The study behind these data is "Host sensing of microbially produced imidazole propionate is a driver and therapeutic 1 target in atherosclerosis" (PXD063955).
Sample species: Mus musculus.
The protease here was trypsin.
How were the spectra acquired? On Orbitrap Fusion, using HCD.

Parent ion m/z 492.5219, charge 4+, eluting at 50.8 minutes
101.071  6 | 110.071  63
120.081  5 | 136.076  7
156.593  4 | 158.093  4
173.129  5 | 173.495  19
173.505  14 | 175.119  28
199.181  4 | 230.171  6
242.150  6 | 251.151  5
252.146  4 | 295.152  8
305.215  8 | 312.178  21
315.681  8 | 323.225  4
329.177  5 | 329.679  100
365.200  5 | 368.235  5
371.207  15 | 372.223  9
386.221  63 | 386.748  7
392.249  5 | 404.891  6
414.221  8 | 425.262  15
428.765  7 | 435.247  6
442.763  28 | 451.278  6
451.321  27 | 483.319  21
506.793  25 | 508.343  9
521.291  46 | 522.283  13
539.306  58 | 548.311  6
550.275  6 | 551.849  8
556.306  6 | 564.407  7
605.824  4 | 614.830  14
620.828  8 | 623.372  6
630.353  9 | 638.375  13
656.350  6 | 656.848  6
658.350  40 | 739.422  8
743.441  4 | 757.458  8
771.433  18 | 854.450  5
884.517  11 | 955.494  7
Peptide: [+304.2071]-SEHLIQTDTVNLHR (0.99)
Elemental formula: C78[13C]7H140N24[15N]2O27
Matched intensity: 71%
Bond coverage: 13 of 13
Protein: Ras-related protein Rab-9A (Rab9a, Q9R0M6)
Protein positions: 179-192
Species: Mus musculus
Order taken from the database: none
Matched peaks:
175.119	y1
312.178	y2
156.593	y2^2+
425.262	y3
539.306	y4
638.375	y5
739.422	y6
854.450	y7
955.494	y8
392.249	b1
521.291	b2
658.350	b3
329.679	b3^2+
771.433	b4
386.221	b4^2+
884.517	b5
442.763	b5^2+
506.793	b6^2+
614.830	b8^2+
158.093	y1-NH3
295.152	y2-NH3
522.283	y4-NH3
548.311	b7-H2O^2+
605.824	b8-H2O^2+
656.350	b9-H2O^2+
630.353	a3
743.441	a4
242.150	internal-IQ
251.151	internal-HL
101.071	Q immonium
110.071	H immonium
305.215	intact tag
656.848	b9-H2O^2+ isotope